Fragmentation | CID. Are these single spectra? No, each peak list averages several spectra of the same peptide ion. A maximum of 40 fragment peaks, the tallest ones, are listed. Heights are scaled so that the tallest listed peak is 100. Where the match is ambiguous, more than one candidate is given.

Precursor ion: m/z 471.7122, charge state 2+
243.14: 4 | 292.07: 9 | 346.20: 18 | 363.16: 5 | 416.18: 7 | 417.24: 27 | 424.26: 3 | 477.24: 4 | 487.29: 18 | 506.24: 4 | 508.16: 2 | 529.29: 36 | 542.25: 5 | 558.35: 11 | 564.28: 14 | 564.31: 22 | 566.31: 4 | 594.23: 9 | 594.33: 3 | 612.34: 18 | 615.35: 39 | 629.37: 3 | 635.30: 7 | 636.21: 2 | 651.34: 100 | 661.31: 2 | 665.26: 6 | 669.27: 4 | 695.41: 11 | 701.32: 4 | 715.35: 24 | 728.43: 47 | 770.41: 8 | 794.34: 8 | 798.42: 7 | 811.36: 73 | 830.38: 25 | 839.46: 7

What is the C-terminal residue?
Lysine (K).

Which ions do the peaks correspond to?
346.20: y4; 417.24: y5; 564.31: y6; 651.34: y7; 811.36: y8; 292.07: b2; 794.34: y8-NH3; 508.16: b4-H2O; 363.16: int. SFAG

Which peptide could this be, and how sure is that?
MC[+57.0215]SFAGAAK
Certainty: 0.99

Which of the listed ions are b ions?
b2.